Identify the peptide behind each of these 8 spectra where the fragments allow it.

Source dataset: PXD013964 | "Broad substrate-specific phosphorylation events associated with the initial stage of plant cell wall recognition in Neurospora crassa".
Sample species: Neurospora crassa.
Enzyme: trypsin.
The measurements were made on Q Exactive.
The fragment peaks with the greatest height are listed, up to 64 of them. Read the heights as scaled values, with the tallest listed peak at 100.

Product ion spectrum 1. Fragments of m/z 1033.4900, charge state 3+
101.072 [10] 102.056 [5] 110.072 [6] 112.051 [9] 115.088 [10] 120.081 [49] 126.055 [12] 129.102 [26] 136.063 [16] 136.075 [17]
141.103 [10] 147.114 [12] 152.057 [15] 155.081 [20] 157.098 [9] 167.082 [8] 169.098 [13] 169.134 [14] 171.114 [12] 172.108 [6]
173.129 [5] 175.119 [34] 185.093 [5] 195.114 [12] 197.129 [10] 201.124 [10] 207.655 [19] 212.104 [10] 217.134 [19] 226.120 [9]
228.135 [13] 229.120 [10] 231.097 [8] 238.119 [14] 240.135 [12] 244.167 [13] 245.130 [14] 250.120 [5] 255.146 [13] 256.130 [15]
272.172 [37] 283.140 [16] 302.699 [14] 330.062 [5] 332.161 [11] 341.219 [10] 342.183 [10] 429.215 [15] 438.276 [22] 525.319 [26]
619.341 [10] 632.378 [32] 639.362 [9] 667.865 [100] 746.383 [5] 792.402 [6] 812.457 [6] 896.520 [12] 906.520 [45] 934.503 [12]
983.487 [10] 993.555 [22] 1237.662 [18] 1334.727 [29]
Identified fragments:
* 120.081 = imm(F)
* 175.119 = y_1
* 238.119 = int. PGT-H2O
* 255.146 = y_2-NH3
* 256.130 = int. PGT
* 272.172 = y_2
* 332.161 = int. PFS
* 341.219 = b_3
* 342.183 = int. PPF
* 429.215 = int. PPFS
* 525.319 = y_5
* 619.341 = y_12++
* 639.362 = y_6
* 667.865 = y_13++
* 906.520 = y_9
* 993.555 = y_10
* 1237.662 = y_12
* 1334.727 = y_13
Likeliest peptide: ILNRTSAATMS[Phospho]S[Phospho]NPGTPPFSPGLNPGVPR picked at isotope +2
P(correct): 10%
Lower-ranked matches: ILNRTS[Phospho]AATMSS[Phospho]NPGTPPFSPGLNPGVPR picked at isotope +2 (confidence 10%); ILNRTS[Phospho]AATMS[Phospho]SNPGTPPFSPGLNPGVPR picked at isotope +2 (confidence 10%); ILNRTSAAT[Phospho]MSS[Phospho]NPGTPPFSPGLNPGVPR picked at isotope +2 (confidence 10%)
The peaks do not settle the modification site.

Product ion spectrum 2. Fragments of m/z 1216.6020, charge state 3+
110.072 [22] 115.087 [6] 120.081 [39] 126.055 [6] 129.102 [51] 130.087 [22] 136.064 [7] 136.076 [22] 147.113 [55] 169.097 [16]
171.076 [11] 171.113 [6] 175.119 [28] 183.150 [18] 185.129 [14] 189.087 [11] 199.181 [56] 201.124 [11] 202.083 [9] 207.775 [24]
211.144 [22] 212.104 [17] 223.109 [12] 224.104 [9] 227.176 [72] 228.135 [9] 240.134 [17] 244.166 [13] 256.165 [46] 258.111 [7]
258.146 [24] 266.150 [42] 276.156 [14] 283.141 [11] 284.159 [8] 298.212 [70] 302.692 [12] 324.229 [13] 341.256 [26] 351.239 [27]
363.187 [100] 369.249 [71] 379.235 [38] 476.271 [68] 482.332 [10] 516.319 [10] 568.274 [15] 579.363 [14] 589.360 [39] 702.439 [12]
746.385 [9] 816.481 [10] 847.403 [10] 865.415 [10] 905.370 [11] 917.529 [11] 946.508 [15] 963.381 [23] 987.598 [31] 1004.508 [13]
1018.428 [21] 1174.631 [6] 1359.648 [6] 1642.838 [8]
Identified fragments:
* 120.081 = imm(F)
* 129.102 = y_1-H2O
* 130.087 = y_1-NH3
* 136.076 = imm(Y)
* 147.113 = y_1
* 171.076 = int. TS-H2O
* 185.129 = int. LA
* 189.087 = int. TS
* 199.181 = a_2
* 201.124 = int. LS
* 202.083 = int. NS
* 227.176 = b_2
* 228.135 = int. NL
* 256.165 = int. LAA
* 258.146 = y_2-H2O
* 276.156 = y_2
* 298.212 = b_3
* 341.256 = a_4
* 351.239 = b_4-H2O
* 363.187 = y_3
* 369.249 = b_4
* 476.271 = y_4
* 482.332 = b_5
* 589.360 = y_5
* 702.439 = y_6
* 816.481 = y_7
* 917.529 = y_8
* 987.598 = b_9
* 1174.631 = y_11-H3PO4
* 1359.648 = y_12
Likeliest peptide: LLAAIFTTRPTSFVENSSTSYSS[Phospho]STTNLLLSEK picked at isotope +2
P(correct): 25%
Lower-ranked matches: LLAAIFTTRPTSFVENSSTSYSSS[Phospho]TTNLLLSEK picked at isotope +2 (confidence 25%); LLAAIFTTRPTSFVENSSTSYSSST[Phospho]TNLLLSEK picked at isotope +2 (confidence 15%); LLAAIFTTRPTSFVENSSTSYS[Phospho]SSTTNLLLSEK picked at isotope +2 (confidence 10%)
The peaks do not settle the modification site.

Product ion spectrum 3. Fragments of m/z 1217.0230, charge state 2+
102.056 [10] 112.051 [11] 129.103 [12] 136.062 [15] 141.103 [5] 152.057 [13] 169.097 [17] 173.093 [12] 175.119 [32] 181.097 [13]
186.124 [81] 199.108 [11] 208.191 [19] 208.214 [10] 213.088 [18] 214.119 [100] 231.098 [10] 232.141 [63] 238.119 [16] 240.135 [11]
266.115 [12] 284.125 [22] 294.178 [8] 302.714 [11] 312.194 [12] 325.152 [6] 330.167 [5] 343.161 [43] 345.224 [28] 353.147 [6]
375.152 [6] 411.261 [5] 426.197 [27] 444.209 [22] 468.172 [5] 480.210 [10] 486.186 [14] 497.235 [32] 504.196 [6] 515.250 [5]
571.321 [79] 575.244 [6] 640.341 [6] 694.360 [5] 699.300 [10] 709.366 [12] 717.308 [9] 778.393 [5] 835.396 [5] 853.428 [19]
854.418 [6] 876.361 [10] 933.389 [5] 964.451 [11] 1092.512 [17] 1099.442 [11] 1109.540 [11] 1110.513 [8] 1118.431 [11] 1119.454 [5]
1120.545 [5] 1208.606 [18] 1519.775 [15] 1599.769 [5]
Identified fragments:
* 102.056 = imm(E)
* 173.093 = int. TA
* 175.119 = y_1
* 181.097 = int. PT-H2O
* 186.124 = a_2
* 199.108 = int. PT
* 213.088 = int. DP
* 214.119 = b_2
* 231.098 = int. ET
* 232.141 = y_2
* 312.194 = int. PTI
* 325.152 = b_3-H2O
* 330.167 = int. VET
* 343.161 = b_3
* 345.224 = y_3
* 375.152 = int. TASD
* 411.261 = int. PTIV
* 426.197 = b_4-H2O
* 444.209 = b_4
* 497.235 = b_5-H2O
* 515.250 = b_5
* 571.321 = y_5
* 640.341 = y_6-H3PO4
* 699.300 = b_7-H2O
* 717.308 = b_7
* 1109.540 = b_11-H2O
Likeliest peptide: NVETASDPTIVQQGS[Phospho]SS[Phospho]PELGR picked at isotope +1
P(correct): 55%
Lower-ranked matches: NVETASDPTIVQQGSS[Phospho]S[Phospho]PELGR picked at isotope +1 (confidence 20%); NVETASDPT[Phospho]IVQQGSSS[Phospho]PELGR picked at isotope +1 (confidence 10%)
The peaks do not settle the modification site.
Taxon: Neurospora crassa

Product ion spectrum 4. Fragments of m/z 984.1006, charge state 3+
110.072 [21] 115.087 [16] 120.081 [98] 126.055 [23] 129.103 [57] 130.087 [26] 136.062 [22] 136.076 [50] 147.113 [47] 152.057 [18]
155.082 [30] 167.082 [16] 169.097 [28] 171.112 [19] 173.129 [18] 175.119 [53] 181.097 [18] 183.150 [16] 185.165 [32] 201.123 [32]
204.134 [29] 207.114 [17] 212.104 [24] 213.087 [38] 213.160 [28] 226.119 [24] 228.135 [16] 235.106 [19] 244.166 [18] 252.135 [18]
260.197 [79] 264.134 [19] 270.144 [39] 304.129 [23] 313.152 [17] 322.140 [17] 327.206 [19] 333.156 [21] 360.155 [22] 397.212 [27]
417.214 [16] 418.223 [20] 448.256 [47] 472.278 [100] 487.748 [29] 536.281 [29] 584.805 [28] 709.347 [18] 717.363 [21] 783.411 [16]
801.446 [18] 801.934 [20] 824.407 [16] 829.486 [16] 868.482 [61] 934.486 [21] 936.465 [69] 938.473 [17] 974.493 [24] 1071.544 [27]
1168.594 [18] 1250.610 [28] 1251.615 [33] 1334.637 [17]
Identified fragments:
* 120.081 = imm(F)
* 129.103 = y_1-H2O
* 130.087 = y_1-NH3
* 136.076 = imm(Y)
* 147.113 = y_1
* 185.165 = a_2
* 213.160 = b_2
* 260.197 = y_2
* 304.129 = int. SYA-H2O
* 313.152 = int. PNT
* 322.140 = int. SYA
* 327.206 = b_3
* 397.212 = int. PGLE
* 472.278 = y_4
* 717.363 = b_6
* 868.482 = y_8
Likeliest peptide: VLNFENDSSYASMGSS[Phospho]PNTPGLEPDIK picked at isotope +1
P(correct): 40%
Lower-ranked matches: VLNFENDSSYASMGS[Phospho]SPNTPGLEPDIK picked at isotope +1 (confidence 20%); VLNFENDSSYASMGSSPNT[Phospho]PGLEPDIK picked at isotope +1 (confidence 10%); VLNFENDSSYAS[Phospho]MGSSPNTPGLEPDIK picked at isotope +1 (confidence 5%)
The peaks do not settle the modification site.

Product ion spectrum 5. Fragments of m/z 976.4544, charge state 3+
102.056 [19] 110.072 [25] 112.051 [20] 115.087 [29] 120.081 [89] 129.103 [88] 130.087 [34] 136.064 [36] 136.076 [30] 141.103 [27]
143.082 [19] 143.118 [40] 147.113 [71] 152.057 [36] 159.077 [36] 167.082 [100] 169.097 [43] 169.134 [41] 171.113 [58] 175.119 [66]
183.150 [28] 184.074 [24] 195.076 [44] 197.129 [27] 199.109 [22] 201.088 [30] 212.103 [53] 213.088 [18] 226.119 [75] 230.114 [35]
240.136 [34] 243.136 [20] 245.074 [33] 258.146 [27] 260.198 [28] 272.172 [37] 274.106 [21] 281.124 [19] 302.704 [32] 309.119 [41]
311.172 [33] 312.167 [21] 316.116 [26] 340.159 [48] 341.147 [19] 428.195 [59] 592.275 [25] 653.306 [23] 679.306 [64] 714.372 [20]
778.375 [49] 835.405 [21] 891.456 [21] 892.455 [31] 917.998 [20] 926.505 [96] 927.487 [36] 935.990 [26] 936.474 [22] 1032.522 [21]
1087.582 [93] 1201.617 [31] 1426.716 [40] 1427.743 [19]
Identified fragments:
* 102.056 = imm(E)
* 129.103 = y_1-H2O
* 130.087 = y_1-NH3
* 143.118 = a_2
* 147.113 = y_1
* 171.113 = b_2
* 240.136 = b_3-H2O
* 258.146 = b_3
* 260.198 = y_2
* 311.172 = b_4-H2O
* 892.455 = y_17-H3PO4++
* 1032.522 = y_10
Likeliest peptide: VASADEAALESPTES[Phospho]VKQVEADSAEAIK picked at isotope +2
P(correct): 45%
Lower-ranked matches: VASADEAALESPT[Phospho]ESVKQVEADSAEAIK picked at isotope +2 (confidence 20%); VASADEAALESPTESVKQVEADS[Phospho]AEAIK picked at isotope +2 (confidence 10%); VASADEAALES[Phospho]PTESVKQVEADSAEAIK picked at isotope +2 (confidence 10%)
The peaks do not settle the modification site.
Taxon: Neurospora crassa

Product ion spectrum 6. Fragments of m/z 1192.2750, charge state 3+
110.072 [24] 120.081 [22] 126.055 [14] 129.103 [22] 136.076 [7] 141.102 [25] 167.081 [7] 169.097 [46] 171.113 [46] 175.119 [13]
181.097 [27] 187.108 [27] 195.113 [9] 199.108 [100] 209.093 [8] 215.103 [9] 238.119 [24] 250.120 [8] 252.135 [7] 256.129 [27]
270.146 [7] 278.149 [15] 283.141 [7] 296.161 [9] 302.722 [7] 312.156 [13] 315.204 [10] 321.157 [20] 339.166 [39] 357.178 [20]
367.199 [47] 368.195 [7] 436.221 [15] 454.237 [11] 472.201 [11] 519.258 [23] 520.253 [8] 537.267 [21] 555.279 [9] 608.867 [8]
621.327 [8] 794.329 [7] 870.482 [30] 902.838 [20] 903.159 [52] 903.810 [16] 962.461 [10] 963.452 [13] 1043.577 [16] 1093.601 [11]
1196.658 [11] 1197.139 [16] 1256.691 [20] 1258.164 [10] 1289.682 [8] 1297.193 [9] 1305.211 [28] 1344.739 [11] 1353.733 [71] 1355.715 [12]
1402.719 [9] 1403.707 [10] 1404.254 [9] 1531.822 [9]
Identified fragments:
* 129.103 = y_1-H2O
* 187.108 = a_2
* 215.103 = b_2
* 238.119 = int. PAS-H2O
* 252.135 = int. TPA-H2O
* 256.129 = int. PAS
* 270.146 = int. TPA
* 278.149 = int. PTP-H2O
* 296.161 = int. PTP
* 312.156 = b_3
* 315.204 = y_3
* 339.166 = y_6-NH3++
* 357.178 = int. TPAS
* 367.199 = int. PTPA
* 555.279 = int. PTPAST
* 608.867 = y_11-H3PO4++
* 621.327 = int. PPPTEV
* 1043.577 = y_19-H3PO4++
* 1256.691 = y_23-H3PO4++
* 1305.211 = y_24-H3PO4++
* 1353.733 = y_25-H3PO4++
* 1402.719 = y_25++
* 1404.254 = y_26-H3PO4++
* 1531.822 = y_29-H3PO4++
Likeliest peptide: DVPTPASTPPPTEVPETLVQSDNRPRPLVS[Phospho]PAK picked at isotope +2
P(correct): 90%
Calculated mass: 3571.7923 Da | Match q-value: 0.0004 | Taxon: Neurospora crassa

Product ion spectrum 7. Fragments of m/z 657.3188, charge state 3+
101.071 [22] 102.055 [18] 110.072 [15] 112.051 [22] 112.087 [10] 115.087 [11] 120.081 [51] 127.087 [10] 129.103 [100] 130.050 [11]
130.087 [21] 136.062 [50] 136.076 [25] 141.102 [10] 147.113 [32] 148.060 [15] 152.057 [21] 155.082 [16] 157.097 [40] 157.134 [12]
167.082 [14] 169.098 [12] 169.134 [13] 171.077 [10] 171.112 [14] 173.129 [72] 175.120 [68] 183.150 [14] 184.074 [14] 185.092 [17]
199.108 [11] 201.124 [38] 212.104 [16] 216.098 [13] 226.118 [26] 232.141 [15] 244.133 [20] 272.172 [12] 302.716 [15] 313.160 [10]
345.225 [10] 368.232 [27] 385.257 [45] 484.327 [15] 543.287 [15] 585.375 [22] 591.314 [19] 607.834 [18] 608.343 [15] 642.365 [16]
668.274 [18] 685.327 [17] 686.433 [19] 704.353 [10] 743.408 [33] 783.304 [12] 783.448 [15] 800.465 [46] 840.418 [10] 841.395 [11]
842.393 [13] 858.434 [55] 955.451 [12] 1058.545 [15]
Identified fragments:
* 112.087 = imm(R-NH3)
* 175.120 = y_1
* 313.160 = b_3-H3PO4
* 368.232 = y_3-NH3
* 385.257 = y_3
* 484.327 = y_4
* 585.375 = y_5
* 668.274 = b_6
* 685.327 = b_7-H3PO4
* 783.304 = b_7
* 783.448 = y_7-NH3
* 800.465 = y_7
Likeliest peptide: RS[Phospho]STGVDGQ[Deamidated]TVNTTVPIR picked at isotope +1
P(correct): 55%
Lower-ranked matches: RSS[Phospho]TGVDGQTVNTTVPIR picked at isotope +2 (confidence 10%); RS[Phospho]STGVDGQTVNTTVPIR picked at isotope +2 (confidence 10%); RSST[Phospho]GVDGQTVNTTVPIR picked at isotope +2 (confidence 5%)
Taxon: Neurospora crassa

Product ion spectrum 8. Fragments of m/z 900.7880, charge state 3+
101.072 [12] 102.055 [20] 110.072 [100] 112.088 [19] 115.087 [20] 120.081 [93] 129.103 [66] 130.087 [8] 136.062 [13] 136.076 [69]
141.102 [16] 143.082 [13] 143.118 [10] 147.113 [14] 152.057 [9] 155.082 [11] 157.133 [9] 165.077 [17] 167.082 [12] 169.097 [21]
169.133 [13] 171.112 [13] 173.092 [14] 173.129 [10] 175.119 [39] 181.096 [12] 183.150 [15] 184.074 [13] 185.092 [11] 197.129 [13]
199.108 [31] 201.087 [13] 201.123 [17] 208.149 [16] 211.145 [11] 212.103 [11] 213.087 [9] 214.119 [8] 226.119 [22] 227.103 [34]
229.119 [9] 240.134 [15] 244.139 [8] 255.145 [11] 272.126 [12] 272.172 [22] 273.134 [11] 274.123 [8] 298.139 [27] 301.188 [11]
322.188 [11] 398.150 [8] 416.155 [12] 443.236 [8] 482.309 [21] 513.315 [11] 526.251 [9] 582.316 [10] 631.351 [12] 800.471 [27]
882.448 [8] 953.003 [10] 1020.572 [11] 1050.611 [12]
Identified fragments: none made
Likeliest peptide: not identified